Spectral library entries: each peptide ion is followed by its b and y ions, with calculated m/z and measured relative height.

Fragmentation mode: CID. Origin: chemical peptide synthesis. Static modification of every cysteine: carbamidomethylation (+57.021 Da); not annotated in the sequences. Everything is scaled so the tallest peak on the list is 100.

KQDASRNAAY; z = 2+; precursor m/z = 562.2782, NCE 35
{182.081, 5%} = y1;
{253.118, 1%} = y2;
{257.161, 7%} = b2;
{324.155, 1%} = y3;
{341.169, 1%} = y6 2+;
{372.188, 12%} = b3;
{400.704, 11%} = b7 2+;
{436.223, 25%} = b8 2+;
{438.198, 2%} = y4;
{443.225, 14%} = b4;
{471.741, 100%} = b9 2+;
{498.231, 5%} = y9 2+;
{530.257, 3%} = b5;
{594.299, 6%} = y5;
{681.331, 15%} = y6;
{686.358, 16%} = b6;
{752.369, 41%} = y7;
{800.401, 2%} = b7;
{867.396, 53%} = y8;
{942.475, 6%} = b9;
{995.454, 74%} = y9

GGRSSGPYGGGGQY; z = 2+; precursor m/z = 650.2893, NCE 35
{182.081, 1%} = y1;
{271.151, 5%} = b3;
{300.148, 4%} = b7 2+;
{310.140, 3%} = y2;
{358.183, 6%} = b4;
{367.161, 3%} = y3;
{381.680, 1%} = b8 2+;
{410.191, 1%} = b9 2+;
{424.183, 4%} = y4;
{438.702, 2%} = b10 2+;
{445.215, 14%} = b5;
{467.212, 3%} = b11 2+;
{481.204, 8%} = y5;
{495.723, 5%} = b12 2+;
{502.237, 17%} = b6;
{538.226, 34%} = y6;
{559.752, 100%} = b13 2+;
{593.268, 2%} = y12 2+;
{599.290, 3%} = b7;
{621.779, 1%} = y13 2+;
{701.289, 3%} = y7;
{762.353, 73%} = b8;
{798.342, 15%} = y8;
{819.374, 30%} = b9;
{855.363, 15%} = y9;
{876.396, 20%} = b10;
{933.417, 19%} = b11;
{942.395, 7%} = y10;
{990.439, 17%} = b12;
{1029.427, 6%} = y11;
{1118.497, 5%} = b13;
{1185.528, 1%} = y12

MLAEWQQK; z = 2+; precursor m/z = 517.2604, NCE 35
{147.113, 1%} = y1;
{245.132, 24%} = b2;
{275.171, 2%} = y2;
{316.169, 9%} = b3;
{359.680, 1%} = y5 2+;
{395.198, 4%} = y6 2+;
{403.230, 4%} = y3;
{445.212, 9%} = b4;
{451.740, 5%} = y7 2+;
{589.309, 17%} = y4;
{631.291, 5%} = b5;
{718.352, 20%} = y5;
{759.349, 3%} = b6;
{789.389, 100%} = y6;
{887.408, 4%} = b7;
{902.473, 8%} = y7

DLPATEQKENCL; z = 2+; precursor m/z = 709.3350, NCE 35
{229.118, 1%} = b2;
{292.133, 2%} = y2;
{326.171, 1%} = b3;
{396.189, 1%} = y6 2+;
{397.208, 1%} = b4;
{406.175, 1%} = y3;
{442.230, 1%} = b8 2+;
{498.256, 1%} = b5;
{511.235, 1%} = y8 2+;
{535.218, 1%} = y4;
{546.753, 1%} = y9 2+;
{563.772, 1%} = b10 2+;
{595.280, 100%} = y10 2+;
{627.298, 2%} = b6;
{643.788, 30%} = b11 2+;
{651.822, 9%} = y11 2+;
{663.313, 3%} = y5;
{755.357, 2%} = b7;
{791.372, 4%} = y6;
{883.452, 1%} = b8;
{920.414, 4%} = y7;
{1012.495, 4%} = b9;
{1021.462, 4%} = y8;
{1092.499, 1%} = y9;
{1126.537, 5%} = b10;
{1189.552, 2%} = y10;
{1286.568, 1%} = b11;
{1302.636, 1%} = y11

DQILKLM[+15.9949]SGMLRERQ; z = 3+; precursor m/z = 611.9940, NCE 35
{244.093, 31%} = b2;
{303.178, 4%} = y2;
{351.206, 1%} = y5 2+;
{356.224, 1%} = b6 2+;
{357.177, 26%} = b3;
{432.220, 2%} = y3;
{445.237, 1%} = y7 2+;
{470.261, 6%} = b4;
{473.257, 1%} = b8 2+;
{501.768, 1%} = b9 2+;
{562.271, 22%} = y9 2+;
{567.288, 4%} = b10 2+;
{598.356, 5%} = b5;
{618.813, 8%} = y10 2+;
{623.830, 1%} = b11 2+;
{682.860, 68%} = y11 2+;
{701.405, 1%} = y5;
{711.440, 6%} = b6;
{739.403, 100%} = y12 2+;
{766.402, 7%} = b13 2+;
{795.945, 56%} = y13 2+;
{832.446, 1%} = y6;
{844.453, 15%} = b14 2+;
{858.475, 1%} = b7;
{859.974, 1%} = y14 2+;
{889.467, 1%} = y7;
{945.507, 1%} = b8;
{976.499, 1%} = y8;
{1002.529, 1%} = b9;
{1123.535, 1%} = y9;
{1133.569, 1%} = b10;
{1246.653, 1%} = b11

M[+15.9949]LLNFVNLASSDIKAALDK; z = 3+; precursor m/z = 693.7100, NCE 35
{259.153, 1%} = y5 2+;
{261.127, 4%} = b2;
{262.140, 1%} = y2;
{323.200, 1%} = y6 2+;
{374.211, 4%} = b3;
{375.224, 2%} = y3;
{437.256, 2%} = y8 2+;
{446.261, 1%} = y4;
{488.254, 3%} = b4;
{517.298, 1%} = y5;
{524.288, 2%} = y10 2+;
{559.806, 3%} = y11 2+;
{616.348, 2%} = y12 2+;
{635.322, 3%} = b5;
{645.393, 5%} = y6;
{673.370, 100%} = y13 2+;
{722.904, 77%} = y14 2+;
{734.391, 2%} = b6;
{758.477, 3%} = y7;
{781.916, 3%} = b14 2+;
{796.438, 8%} = y15 2+;
{848.433, 3%} = b7;
{852.953, 2%} = b16 2+;
{873.504, 2%} = y8;
{909.495, 1%} = b17 2+;
{960.536, 1%} = y9;
{961.518, 1%} = b8;
{967.009, 5%} = b18 2+;
{1032.555, 1%} = b9;
{1047.568, 1%} = y10;
{1118.605, 1%} = y11;
{1119.587, 1%} = b10;
{1206.619, 1%} = b11;
{1231.689, 1%} = y12;
{1321.646, 1%} = b12;
{1444.801, 1%} = y14

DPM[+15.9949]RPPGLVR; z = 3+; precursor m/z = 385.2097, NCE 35
{137.597, 1%} = y2 2+;
{175.119, 8%} = y1;
{194.139, 1%} = y3 2+;
{213.087, 16%} = b2;
{222.650, 1%} = y4 2+;
{258.615, 8%} = b4 2+;
{271.176, 3%} = y5 2+;
{274.187, 6%} = y2;
{307.142, 10%} = b5 2+;
{319.703, 20%} = y6 2+;
{355.668, 3%} = b6 2+;
{360.122, 88%} = b3;
{397.753, 89%} = y7 2+;
{440.721, 6%} = b8 2+;
{444.293, 10%} = y4;
{471.271, 100%} = y8 2+;
{490.255, 2%} = b9 2+;
{516.224, 11%} = b4;
{519.797, 9%} = y9 2+;
{541.346, 15%} = y5;
{613.276, 1%} = b5;
{638.398, 5%} = y6;
{767.350, 1%} = b7;
{794.500, 1%} = y7;
{880.435, 1%} = b8

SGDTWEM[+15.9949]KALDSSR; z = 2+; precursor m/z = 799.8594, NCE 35
{260.088, 2%} = b3;
{262.151, 2%} = y2;
{349.183, 64%} = y3;
{361.135, 5%} = b4;
{388.717, 1%} = y7 2+;
{462.234, 2%} = y8 2+;
{464.210, 24%} = y4;
{476.197, 1%} = b8 2+;
{526.756, 1%} = y9 2+;
{547.215, 5%} = b5;
{568.258, 1%} = b10 2+;
{577.294, 33%} = y5;
{619.795, 8%} = y10 2+;
{648.331, 56%} = y6;
{669.288, 2%} = b12 2+;
{670.319, 100%} = y11 2+;
{676.257, 9%} = b6;
{712.804, 2%} = b13 2+;
{727.833, 10%} = y12 2+;
{756.343, 7%} = y13 2+;
{776.426, 28%} = y7;
{823.293, 3%} = b7;
{923.461, 27%} = y8;
{951.388, 9%} = b8;
{1022.425, 12%} = b9;
{1052.504, 25%} = y9;
{1135.509, 12%} = b10;
{1238.583, 6%} = y10;
{1250.536, 46%} = b11;
{1337.568, 2%} = b12;
{1339.631, 1%} = y11;
{1424.600, 2%} = b13

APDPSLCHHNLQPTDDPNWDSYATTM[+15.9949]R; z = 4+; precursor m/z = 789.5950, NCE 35
{284.124, 6%} = b3;
{298.147, 1%} = y5 2+;
{322.154, 6%} = y2;
{339.152, 1%} = b9 3+;
{377.166, 1%} = b10 3+;
{379.679, 3%} = y6 2+;
{381.177, 1%} = b4;
{423.195, 30%} = y7 2+;
{423.202, 30%} = y3;
{439.695, 1%} = b8 2+;
{457.547, 1%} = b12 3+;
{480.708, 6%} = y8 2+;
{508.224, 2%} = b9 2+;
{524.250, 72%} = y4;
{565.246, 16%} = b10 2+;
{573.748, 7%} = y9 2+;
{581.293, 4%} = b6;
{595.287, 100%} = y5;
{600.265, 9%} = b16 3+;
{621.788, 7%} = b11 2+;
{630.769, 1%} = y10 2+;
{632.616, 3%} = b17 3+;
{670.630, 35%} = b18 3+;
{679.296, 29%} = y11 2+;
{685.817, 45%} = b12 2+;
{732.657, 28%} = b19 3+;
{734.344, 8%} = b13 2+;
{736.809, 6%} = y12 2+;
{741.324, 7%} = b7;
{758.350, 45%} = y6;
{759.999, 12%} = y19 3+;
{794.323, 3%} = y13 2+;
{805.685, 1%} = y20 3+;
{844.846, 3%} = y14 2+;
{845.382, 66%} = y7;
{896.724, 7%} = y22 3+;
{899.894, 72%} = b16 2+;
{925.734, 3%} = y23 3+;
{945.409, 10%} = b25 3+;
{948.421, 10%} = b17 2+;
{958.085, 12%} = y24 3+;
{960.409, 43%} = y8;
{994.420, 12%} = b26 3+;
{1015.441, 4%} = b9;
{1028.779, 3%} = y26 3+;
{1070.966, 8%} = y18 2+;
{1098.482, 18%} = b19 2+;
{1129.484, 3%} = b10;
{1146.488, 7%} = y9;
{1155.995, 31%} = b20 2+;
{1242.568, 1%} = b11;
{1260.531, 3%} = y10;
{1344.582, 1%} = y22 2+;
{1467.680, 1%} = b13;
{1798.781, 1%} = b16

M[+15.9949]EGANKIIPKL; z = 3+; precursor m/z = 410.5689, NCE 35
{132.102, 4%} = y1;
{179.128, 1%} = y3 2+;
{235.670, 2%} = y4 2+;
{260.197, 9%} = y2;
{277.085, 9%} = b2;
{292.213, 11%} = y5 2+;
{324.145, 6%} = b6 2+;
{334.107, 4%} = b3;
{356.260, 4%} = y6 2+;
{357.250, 100%} = y3;
{380.687, 11%} = b7 2+;
{405.144, 15%} = b4;
{437.229, 12%} = b8 2+;
{448.800, 4%} = y8 2+;
{470.334, 45%} = y4;
{477.311, 56%} = y9 2+;
{485.755, 2%} = b9 2+;
{519.187, 5%} = b5;
{541.832, 15%} = y10 2+;
{549.802, 12%} = b10 2+;
{583.418, 16%} = y5;
{647.282, 16%} = b6;
{711.513, 1%} = y6;
{760.366, 8%} = b7;
{873.450, 7%} = b8;
{896.593, 1%} = y8;
{970.503, 1%} = b9